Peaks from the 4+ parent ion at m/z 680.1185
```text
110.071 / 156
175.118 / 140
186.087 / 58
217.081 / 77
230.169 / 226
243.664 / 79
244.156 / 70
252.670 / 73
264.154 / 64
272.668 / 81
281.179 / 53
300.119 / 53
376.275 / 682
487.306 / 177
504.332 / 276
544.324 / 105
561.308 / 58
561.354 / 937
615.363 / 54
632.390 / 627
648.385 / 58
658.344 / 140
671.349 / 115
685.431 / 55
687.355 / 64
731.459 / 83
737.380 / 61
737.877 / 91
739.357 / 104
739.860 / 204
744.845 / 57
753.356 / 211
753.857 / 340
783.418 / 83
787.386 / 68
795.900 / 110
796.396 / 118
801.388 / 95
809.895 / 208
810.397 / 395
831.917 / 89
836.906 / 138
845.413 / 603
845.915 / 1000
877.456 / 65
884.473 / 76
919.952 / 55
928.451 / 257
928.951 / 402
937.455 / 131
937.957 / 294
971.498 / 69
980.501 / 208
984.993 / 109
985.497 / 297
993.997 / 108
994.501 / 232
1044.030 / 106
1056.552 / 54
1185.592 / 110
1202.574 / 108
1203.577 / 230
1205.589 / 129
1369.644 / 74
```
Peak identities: 376.275 = y1, 504.332 = y2, 252.670 = y2++, 561.354 = y3, 281.179 = y3++, 632.390 = y4, 731.459 = y5, 217.081 = b2, 753.356 = b11++, 809.895 = b12++, 845.413 = b13++, 937.455 = b15++, 993.997 = b16++, 487.306 = y2-NH3, 244.156 = y2-NH3++, 544.324 = y3-NH3, 272.668 = y3-NH3++, 615.363 = y4-NH3, 300.119 = b3-H2O, 744.845 = b11-NH3++, 801.388 = b12-NH3++, 836.906 = b13-NH3++, 928.451 = b15-H2O++, 928.951 = b15-NH3++, 984.993 = b16-H2O++, 186.087 = int GQ, 110.071 = immonium H, 230.169 = intact tag, 753.857 = b11++ 13C, 810.397 = b12++ 13C, 845.915 = b13++ 13C, 994.501 = b16++ 13C
Top hit: TDTAESYK(tmt)ENHLAPSLVAGQK(tmt) (0.99)
Chemical formula: C113[13C]8H195N29[15N]2O39 | Monoisotopic mass: 2716.4438 Da | Bond coverage: 10 of 20 | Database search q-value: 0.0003 | Protein: Cordon-bleu ubiquitin-like domain-containing protein (COBLL1, A0ABI7ZK83) | Location: 699-719 | Taxon: Felis catus | Precursor neutral mass: 2716.445 Da | Residues the ladder does not order: T1-D2, T3-H11, P14-S15

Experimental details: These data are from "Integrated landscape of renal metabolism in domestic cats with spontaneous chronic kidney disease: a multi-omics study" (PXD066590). The biological material was derived from Felis catus. Conditions of this sample: material: kidney medulla. The protein sample was treated with trypsin for digestion. The peptides were measured on Orbitrap Fusion Lumos.